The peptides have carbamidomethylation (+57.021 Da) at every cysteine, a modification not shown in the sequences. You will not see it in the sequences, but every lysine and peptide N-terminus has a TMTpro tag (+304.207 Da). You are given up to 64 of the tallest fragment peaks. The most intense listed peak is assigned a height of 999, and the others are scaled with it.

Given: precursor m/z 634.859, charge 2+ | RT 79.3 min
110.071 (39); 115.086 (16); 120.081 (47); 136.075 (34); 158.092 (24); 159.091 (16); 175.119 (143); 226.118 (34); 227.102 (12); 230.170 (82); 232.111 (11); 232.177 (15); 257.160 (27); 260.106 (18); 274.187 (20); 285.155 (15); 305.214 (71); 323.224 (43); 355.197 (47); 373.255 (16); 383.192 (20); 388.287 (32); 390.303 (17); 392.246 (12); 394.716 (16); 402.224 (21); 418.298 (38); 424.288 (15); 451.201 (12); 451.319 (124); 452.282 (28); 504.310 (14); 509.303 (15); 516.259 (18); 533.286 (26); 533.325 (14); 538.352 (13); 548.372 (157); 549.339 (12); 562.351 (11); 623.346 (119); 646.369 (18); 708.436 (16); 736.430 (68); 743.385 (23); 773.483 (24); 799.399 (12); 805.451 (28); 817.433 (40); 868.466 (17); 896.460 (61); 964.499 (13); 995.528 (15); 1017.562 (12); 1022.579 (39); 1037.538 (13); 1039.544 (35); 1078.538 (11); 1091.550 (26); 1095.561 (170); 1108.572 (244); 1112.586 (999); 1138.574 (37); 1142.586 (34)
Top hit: FGNICVVR
P(correct): 0.99
PTMs: only the fixed ones; Chemical formula: C50[13C]7H94N14[15N]2O14S; Explained intensity: 25%; Backbone bonds with an ion: 7 of 7; Protein's organism: Mus musculus; Observed mass: 1267.703 Da
Matched peaks: 175.119 [y1]; 274.187 [y2]; 373.255 [y3]; 533.286 [y4]; 646.369 [y5]; 817.433 [y7]; 452.282 [b1]; 509.303 [b2]; 623.346 [b3]; 736.430 [b4]; 896.460 [b5]; 995.528 [b6]; 158.092 [y1-NH3]; 257.160 [y2-NH3]; 516.259 [y4-NH3]; 743.385 [y6-NH3]; 424.288 [a1]; 708.436 [a4]; 868.466 [a5]; 285.155 [int(GNI)]; 120.081 [immonium F]; 305.214 [tag ion]

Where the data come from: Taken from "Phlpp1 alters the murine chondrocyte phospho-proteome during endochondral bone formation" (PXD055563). The sample was sourced from Mus musculus. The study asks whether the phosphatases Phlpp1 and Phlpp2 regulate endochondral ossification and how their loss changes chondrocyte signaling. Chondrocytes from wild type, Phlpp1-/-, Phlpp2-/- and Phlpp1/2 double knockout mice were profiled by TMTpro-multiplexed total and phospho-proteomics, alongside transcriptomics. Digested with trypsin. Instrument = Orbitrap Fusion Lumos.